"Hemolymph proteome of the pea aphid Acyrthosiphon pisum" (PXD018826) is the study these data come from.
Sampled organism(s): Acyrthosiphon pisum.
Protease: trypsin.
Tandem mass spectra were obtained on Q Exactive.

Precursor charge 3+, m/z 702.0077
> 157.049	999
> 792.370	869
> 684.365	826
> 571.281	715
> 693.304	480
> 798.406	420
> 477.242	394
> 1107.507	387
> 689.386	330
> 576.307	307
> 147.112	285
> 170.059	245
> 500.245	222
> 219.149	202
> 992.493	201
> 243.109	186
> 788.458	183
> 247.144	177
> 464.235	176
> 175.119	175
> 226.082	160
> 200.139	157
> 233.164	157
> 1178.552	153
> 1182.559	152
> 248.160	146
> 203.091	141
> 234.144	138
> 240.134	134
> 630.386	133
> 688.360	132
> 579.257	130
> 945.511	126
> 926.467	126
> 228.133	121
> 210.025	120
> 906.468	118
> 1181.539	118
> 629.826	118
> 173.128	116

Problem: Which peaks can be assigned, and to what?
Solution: 147.112 (y1) | 200.139 (internal LN-CO) | 228.133 (internal LN) | 234.144 (y2) | 243.109 (internal NQ) | 464.235 (y4) | 500.245 (b4) | 571.281 (b5) | 579.257 (y5) | 684.365 (b6) | 693.304 (y6) | 792.370 (y7) | 798.406 (b7) | 926.467 (b8) | 992.493 (y9) | 1107.507 (y10) | 1178.552 (y11) | 1181.539 (b11-H2O)

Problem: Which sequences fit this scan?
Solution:
1. DRVEALNQADSIVNDTESK | 0.99

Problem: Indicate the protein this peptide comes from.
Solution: Heat shock 70 kDa protein cognate 5 (A0A8R2A5K5), residues 570 to 588.